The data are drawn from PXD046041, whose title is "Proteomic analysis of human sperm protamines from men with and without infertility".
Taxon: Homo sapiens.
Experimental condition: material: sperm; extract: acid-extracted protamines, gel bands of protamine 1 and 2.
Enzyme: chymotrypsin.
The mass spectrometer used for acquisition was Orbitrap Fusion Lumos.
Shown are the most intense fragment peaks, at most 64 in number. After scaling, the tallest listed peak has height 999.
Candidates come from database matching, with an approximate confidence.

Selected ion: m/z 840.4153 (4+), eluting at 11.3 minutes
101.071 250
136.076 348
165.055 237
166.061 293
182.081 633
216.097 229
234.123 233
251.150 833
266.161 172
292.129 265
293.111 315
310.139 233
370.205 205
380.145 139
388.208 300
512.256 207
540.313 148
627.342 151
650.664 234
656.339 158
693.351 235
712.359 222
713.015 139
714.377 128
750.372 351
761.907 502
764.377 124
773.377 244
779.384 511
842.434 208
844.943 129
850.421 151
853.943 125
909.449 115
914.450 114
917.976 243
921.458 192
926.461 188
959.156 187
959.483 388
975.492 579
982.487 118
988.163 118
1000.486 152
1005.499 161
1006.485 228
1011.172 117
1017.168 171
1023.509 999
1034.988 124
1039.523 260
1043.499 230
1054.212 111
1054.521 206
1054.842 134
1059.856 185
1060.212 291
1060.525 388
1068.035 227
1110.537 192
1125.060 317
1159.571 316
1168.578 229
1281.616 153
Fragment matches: 182.08 y1; 310.14 y2; 926.46 y9; 1023.51 y10; 512.26 y10²⁺; 1110.54 y11; 1281.62 y13; 251.15 b2; 388.21 b3; 761.91 b14²⁺; 853.94 b16²⁺; 917.98 b17²⁺; 975.49 b18²⁺; 650.66 b18³⁺; 1039.52 b19²⁺; 693.35 b19³⁺; 1068.04 b20²⁺; 712.36 b20³⁺; 1125.06 b21²⁺; 750.37 b21³⁺; 1168.58 b22²⁺; 779.38 b22³⁺; 921.46 b27³⁺; 959.16 b28³⁺; 988.16 b29³⁺; 1017.17 b30³⁺; 1059.86 b31³⁺; 292.13 y2-H2O; 293.11 y2-NH3; 380.15 y3-NH3; 1005.50 y10-H2O; 1006.49 y10-NH3; 844.94 b16-H2O²⁺; 1159.57 b22-H2O²⁺; 216.10 internal SQ; 266.16 internal HK; 540.31 internal PSGKGI; 101.07 imm. Q; 136.08 imm. Y; 959.48 b28³⁺ 13C
Interpretation: IHHKGGKAHRGTQNPSQDQGNSPSGKGISSQY
Estimated probability: 0.99
Mods: none | Elemental formula: C139H220N50O48 | Share of listed intensity explained: 73% | Bonds covered: 16 of 31 | Source protein: Semenogelin-1 (SEMG1, P04279) | Taxon: Homo sapiens | Peptide ends: one end was not made by the enzyme | Order not fixed by the main ion series: I1-H2, K4-N14, P15-S16, S24-G27